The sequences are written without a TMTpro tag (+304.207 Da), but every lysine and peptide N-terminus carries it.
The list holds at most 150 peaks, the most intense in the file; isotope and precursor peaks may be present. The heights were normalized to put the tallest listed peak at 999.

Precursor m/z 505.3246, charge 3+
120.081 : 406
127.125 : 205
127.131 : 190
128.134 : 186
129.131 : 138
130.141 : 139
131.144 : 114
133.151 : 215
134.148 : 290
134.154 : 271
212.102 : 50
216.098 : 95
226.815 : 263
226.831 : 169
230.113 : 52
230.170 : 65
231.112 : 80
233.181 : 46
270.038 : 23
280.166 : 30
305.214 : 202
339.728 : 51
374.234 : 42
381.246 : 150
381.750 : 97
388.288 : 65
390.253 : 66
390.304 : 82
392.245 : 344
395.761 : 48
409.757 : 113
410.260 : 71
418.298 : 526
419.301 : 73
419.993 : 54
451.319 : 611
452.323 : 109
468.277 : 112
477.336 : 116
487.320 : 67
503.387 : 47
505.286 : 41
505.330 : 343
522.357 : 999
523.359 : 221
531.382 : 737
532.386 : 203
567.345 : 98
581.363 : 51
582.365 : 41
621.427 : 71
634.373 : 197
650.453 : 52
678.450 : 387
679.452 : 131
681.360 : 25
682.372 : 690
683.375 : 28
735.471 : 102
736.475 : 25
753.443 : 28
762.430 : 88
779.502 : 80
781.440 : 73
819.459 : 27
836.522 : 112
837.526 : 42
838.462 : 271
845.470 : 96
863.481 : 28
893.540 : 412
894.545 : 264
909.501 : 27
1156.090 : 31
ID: LIFTGGVAK
Assignment confidence: near certain
Runners-up: n/a
Molecular formula: C59[13C]14H122N12[15N]4O17; Bonds covered: 8 of 8
Fragment ions: 522.357 -> y2; 531.382 -> b2; 451.319 -> y1; 418.298 -> b1; 893.540 -> b6; 120.081 -> imm(F); 678.450 -> b3; 134.148 -> reporter; 134.154 -> reporter; 894.545 -> b6 isotope; 523.359 -> y2 isotope; 133.151 -> reporter; 127.125 -> reporter; 532.386 -> b2 isotope; 305.214 -> intact tag; 127.131 -> reporter; 128.134 -> reporter; 130.141 -> reporter; 129.131 -> reporter; 679.452 -> b3 isotope; 131.144 -> reporter; 409.757 -> y6-18^2+; 836.522 -> b5; 452.323 -> y1 isotope; 735.471 -> y5; 216.098 -> int TGG; 390.304 -> a1; 779.502 -> b4; 419.301 -> b1 isotope; 410.260 -> y6-18^2+ isotope; 621.427 -> y3; 650.453 -> a3; 339.728 -> y4^2+; 503.387 -> a2; 837.526 -> b5 isotope; 736.475 -> y5 isotope

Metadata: Protein digestion was performed with trypsin. Acquired on Orbitrap Fusion Lumos.